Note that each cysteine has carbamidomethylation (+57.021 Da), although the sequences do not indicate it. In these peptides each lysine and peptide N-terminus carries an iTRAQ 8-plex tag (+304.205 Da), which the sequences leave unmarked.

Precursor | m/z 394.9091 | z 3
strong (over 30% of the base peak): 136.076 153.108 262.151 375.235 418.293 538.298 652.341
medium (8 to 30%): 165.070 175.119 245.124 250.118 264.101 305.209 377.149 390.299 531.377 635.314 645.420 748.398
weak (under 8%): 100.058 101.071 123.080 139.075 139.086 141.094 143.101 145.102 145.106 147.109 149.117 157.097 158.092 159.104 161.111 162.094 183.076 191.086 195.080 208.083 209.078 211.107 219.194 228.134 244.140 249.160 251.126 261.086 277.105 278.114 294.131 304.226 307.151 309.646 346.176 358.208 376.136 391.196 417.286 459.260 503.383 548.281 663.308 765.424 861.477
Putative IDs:
1) LLNYLSR | toss-up
2) LINYISR | toss-up
Observed mass: 1181.705 Da
Peak labels (first sequence):
b1+ 418.293
y5+ 652.341
Y immonium 136.076
y3+ 375.235
y2+ 262.151
y4+ 538.298
y5-NH3+ 635.314
y1+ 175.119
b2+ 531.377
b3+ 645.420
int(NY-CO) 250.118
y6-NH3+ 748.398
a1+ 390.299
y2-NH3+ 245.124
y6+ 765.424
int(NY) 278.114
int(LN) 228.134
y1-NH3+ 158.092
y3-NH3+ 358.208
int(LNY) 391.196
a2+ 503.383
y2-H2O+ 244.140

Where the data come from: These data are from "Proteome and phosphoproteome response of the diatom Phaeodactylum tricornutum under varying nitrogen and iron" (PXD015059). The sample was sourced from Phaeodactylum tricornutum. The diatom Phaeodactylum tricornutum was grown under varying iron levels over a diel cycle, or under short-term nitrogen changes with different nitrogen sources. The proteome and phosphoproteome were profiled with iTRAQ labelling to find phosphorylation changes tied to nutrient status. The sample: material: cells. Digestion was done with trypsin. Note that the instrument was LTQ Orbitrap Velos.